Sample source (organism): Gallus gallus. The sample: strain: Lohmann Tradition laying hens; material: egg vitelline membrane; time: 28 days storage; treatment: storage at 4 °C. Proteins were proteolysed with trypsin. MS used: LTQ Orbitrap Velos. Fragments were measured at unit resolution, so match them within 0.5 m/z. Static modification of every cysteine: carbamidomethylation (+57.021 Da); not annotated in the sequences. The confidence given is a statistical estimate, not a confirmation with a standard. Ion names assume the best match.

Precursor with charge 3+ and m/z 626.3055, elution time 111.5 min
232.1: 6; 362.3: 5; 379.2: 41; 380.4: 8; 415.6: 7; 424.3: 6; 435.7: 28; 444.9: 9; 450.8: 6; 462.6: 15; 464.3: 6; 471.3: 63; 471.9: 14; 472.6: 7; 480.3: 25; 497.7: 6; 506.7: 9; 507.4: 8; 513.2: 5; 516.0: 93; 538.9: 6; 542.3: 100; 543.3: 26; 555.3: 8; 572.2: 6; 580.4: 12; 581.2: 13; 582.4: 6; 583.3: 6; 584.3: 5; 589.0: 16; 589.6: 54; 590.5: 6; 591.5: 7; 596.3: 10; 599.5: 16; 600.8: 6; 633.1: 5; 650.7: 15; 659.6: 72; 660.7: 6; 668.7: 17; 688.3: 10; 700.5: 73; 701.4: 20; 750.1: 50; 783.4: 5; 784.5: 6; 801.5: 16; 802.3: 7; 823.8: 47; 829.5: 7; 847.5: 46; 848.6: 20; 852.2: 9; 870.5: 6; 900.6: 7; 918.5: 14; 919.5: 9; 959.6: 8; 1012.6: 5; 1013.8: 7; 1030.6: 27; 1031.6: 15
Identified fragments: 232.1 (y(2)); 379.2 (y(3)); 542.3 (y(4)); 700.5 (y(6)); 847.5 (y(7)); 424.3 (y(7)(2+)); 918.5 (y(8)); 538.9 (y(10)(2+)); 688.3 (b(7)); 801.5 (b(8)); 444.9 (b(9)(2+)); 959.6 (b(10)); 480.3 (b(10)(2+)); 1030.6 (b(11)); 516.0 (b(11)(2+)); 589.6 (b(12)(2+)); 633.1 (b(13)(2+)); 668.7 (b(14)(2+)); 750.1 (b(15)(2+)); 823.8 (b(16)(2+)); 852.2 (b(17)(2+)); 362.3 (y(3)-NH3); 596.3 (y(5)-NH3); 829.5 (y(7)-H2O); 900.6 (y(8)-H2O); 783.4 (b(8)-H2O); 870.5 (b(9)-H2O); 435.7 (b(9)-H2O(2+)); 471.3 (b(10)-H2O(2+)); 1012.6 (b(11)-H2O); 580.4 (b(12)-H2O(2+)); 659.6 (b(14)-H2O(2+)); 380.4 (y(3) M+1); 543.3 (y(4) M+1); 701.4 (y(6) M+1); 802.3 (b(8) M+1); 848.6 (y(7) M+1); 919.5 (y(8) M+1); 1031.6 (b(11) M+1)
Sequence: QLGCGTALSAAFSAYFGR
ID confidence: 99%
Chemical formula: C83H125N23O25S | Calculated mass: 1875.8938 Da | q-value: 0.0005 | Measured neutral mass: 1875.895 Da